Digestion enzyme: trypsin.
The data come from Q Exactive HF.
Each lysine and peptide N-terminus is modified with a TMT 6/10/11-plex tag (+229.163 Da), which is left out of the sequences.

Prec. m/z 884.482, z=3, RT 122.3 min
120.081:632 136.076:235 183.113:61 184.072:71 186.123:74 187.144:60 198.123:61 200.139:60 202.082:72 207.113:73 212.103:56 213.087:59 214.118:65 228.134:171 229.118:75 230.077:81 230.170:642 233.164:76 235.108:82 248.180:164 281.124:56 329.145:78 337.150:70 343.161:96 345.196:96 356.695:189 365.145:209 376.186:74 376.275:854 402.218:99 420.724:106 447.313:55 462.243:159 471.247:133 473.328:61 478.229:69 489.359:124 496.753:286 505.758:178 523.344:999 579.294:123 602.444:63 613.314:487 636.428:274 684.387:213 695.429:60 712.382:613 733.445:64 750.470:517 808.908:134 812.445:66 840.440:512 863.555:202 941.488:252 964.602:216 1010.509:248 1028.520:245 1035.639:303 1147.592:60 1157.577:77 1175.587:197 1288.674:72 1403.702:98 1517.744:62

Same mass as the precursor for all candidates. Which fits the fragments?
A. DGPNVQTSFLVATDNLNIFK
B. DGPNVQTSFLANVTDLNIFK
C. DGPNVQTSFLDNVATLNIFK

C (DGPNVQTSFLDNVATLNIFK). Matches (b and y ions) = 14 for A, 14 for B and 18 for C.

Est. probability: 99%
Peak annotations: imm F = 120.08, int. NV-CO = 186.12, int. VQ-CO = 200.14, int. DN-CO = 202.08, int. SF-CO = 207.11, int. PN = 212.10, int. NV = 214.12, int. VQ = 228.13, int. LD = 229.12, int. DN = 230.08, tag ion = 230.17, int. SF = 235.11, int. DNV = 329.15, int. LDN = 343.16, b1+ = 345.20, int. FLD = 376.19, y1+ = 376.28, b2+ = 402.22, y2+ = 523.34, b4+ = 613.31, y3+ = 636.43, a5+ = 684.39, b5+ = 712.38, y4-NH3+ = 733.45, y4+ = 750.47, a6+ = 812.45, b6+ = 840.44, y5+ = 863.56, b7+ = 941.49, y6+ = 964.60, b8-H2O+ = 1010.51, b8+ = 1028.52, y7+ = 1035.64, a9+ = 1147.59, b9-H2O+ = 1157.58, b9+ = 1175.59, b10+ = 1288.67, b11+ = 1403.70, b12+ = 1517.74